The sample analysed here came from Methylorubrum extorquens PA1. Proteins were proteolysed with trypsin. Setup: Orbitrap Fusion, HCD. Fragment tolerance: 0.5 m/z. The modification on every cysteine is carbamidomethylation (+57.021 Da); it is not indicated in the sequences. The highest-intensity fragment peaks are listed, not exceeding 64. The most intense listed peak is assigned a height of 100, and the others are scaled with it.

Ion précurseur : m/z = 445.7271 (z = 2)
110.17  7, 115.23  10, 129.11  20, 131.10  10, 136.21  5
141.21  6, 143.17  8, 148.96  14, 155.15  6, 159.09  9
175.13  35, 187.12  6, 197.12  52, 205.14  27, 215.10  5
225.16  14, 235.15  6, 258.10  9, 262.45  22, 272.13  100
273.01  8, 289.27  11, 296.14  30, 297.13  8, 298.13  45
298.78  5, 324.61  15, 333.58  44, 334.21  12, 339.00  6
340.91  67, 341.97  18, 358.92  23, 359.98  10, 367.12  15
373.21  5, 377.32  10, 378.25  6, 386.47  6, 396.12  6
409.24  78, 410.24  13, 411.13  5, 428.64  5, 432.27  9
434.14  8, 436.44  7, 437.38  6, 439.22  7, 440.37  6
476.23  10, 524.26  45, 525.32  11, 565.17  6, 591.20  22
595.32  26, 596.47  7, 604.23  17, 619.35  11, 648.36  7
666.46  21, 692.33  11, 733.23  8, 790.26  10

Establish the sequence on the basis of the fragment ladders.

The precursor, m/z 445.7271 with charge state 2+, has neutral mass 889.440 Da.

y ladder, read from the C-terminal end, beginning with water plus a proton (19.018):
y1 175.13: +156.11 = R
y2 272.13: +97.00 = P
y3 409.24: +137.11 = H
y4 524.26: +115.02 = D
y5 595.32: +71.06 = A
y6 666.46: +71.14 = A
Gap from the last y ion to MH+: 223.99 = a gap that could be H + S

From a start of one proton (1.007), the b ions read from the N-terminal end:
b2 225.16: +224.15 = a gap that could be H + S
b3 296.14: +70.98 = A
b4 367.12: +70.98 = A
b6 619.35: +252.23 = a gap that could be D + H
From the end of the b ladder to the whole peptide (MH+, less water): 253.09 = a gap that could be P + R

Result: <224.15>AADHPR, incomplete where a mass is shown.

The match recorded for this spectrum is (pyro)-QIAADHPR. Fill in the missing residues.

(pyro)-QI weighs 224.116, for the gap of 224.15.
Calculated mass 889.441 Da; observed 889.440 Da.

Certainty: very strong
Fragment matches: 175.13: y1; 272.13: y2; 409.24: y3; 524.26: y4; 595.32: y5; 298.13: y5++; 666.46: y6; 333.58: y6++; 225.16: b2; 296.14: b3; 367.12: b4; 619.35: b6; 358.92: b7++; 648.36: y6-H2O; 197.12: a2; 110.17: immonium H; 410.24: y3 M+1; 525.32: y4 M+1; 596.47: y5 M+1